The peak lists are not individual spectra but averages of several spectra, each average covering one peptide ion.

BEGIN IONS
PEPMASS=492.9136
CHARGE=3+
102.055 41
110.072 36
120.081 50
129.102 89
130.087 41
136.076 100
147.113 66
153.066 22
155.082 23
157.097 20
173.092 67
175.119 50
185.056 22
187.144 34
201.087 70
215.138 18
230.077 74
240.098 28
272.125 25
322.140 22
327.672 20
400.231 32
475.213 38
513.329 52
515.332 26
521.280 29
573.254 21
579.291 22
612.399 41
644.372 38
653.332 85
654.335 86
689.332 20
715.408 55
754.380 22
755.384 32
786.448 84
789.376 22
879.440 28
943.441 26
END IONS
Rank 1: VGYTIEQINHM(ox)R (prob. 99%)
Modified residues: oxidation on M11
Calculated monoisotopic mass: 1475.7191 Da
Backbone bonds with an ion: 6 of 11
Stretches of unproven order: T4-I5, E6-I8, N9-M11
Annotation: 175.12 = y1, 573.25 = y4, 943.44 = y7, 579.29 = y9²⁺, 689.33 = y11²⁺, 157.10 = b2, 153.07 = y2-NH3²⁺, 879.44 = y7-CH4SO, 129.10 = a2, 322.14 = internal GYT, 102.06 = immonium E, 110.07 = immonium H, 136.08 = immonium Y

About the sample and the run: The sample was taken from Escherichia coli. Fragmentation was done with HCD.